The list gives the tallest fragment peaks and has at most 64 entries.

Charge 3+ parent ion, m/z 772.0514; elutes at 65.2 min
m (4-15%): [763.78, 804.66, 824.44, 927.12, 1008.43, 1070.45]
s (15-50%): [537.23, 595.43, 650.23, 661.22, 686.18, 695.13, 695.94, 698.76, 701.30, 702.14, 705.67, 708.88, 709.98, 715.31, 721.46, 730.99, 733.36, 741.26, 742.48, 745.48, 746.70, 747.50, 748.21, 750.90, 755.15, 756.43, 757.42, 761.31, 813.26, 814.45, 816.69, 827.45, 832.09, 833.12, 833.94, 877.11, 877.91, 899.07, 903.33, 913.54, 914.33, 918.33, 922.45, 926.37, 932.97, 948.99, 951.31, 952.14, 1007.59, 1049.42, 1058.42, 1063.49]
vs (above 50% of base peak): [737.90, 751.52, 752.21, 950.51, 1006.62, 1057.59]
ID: SITLFVQEDRAQLYIDC[Carbamidomethyl]DK
Probability: 99%
Could also be: none in contention
Elemental formula: C101H160N26O34S; Monoisotopic mass: 2313.1311 Da; Matched intensity: 30%; Backbone bonds with an ion: 10 of 18; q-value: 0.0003; Measured neutral mass: 2313.132 Da; Residues whose order the peaks leave open: S1-I2, T3-L4, Q7-E8, D9-R10, A11-Q12, D16-K19
Matched peaks: 537.23 -> y4 | 595.43 -> b10(2+) | 650.23 -> y5 | 695.13 -> b12(2+) | 698.76 -> y11(2+) | 705.67 -> y17(3+) | 751.52 -> b13(2+) | 813.26 -> y6 | 814.45 -> y6 isotope | 827.45 -> y13(2+) | 833.12 -> b14(2+) | 877.11 -> y14(2+) | 926.37 -> y7 | 950.51 -> y15(2+) | 1057.59 -> y17(2+)

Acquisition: Digestion was done with trypsin. The fragments were produced by CID. Fragment tolerance: 0.5 m/z.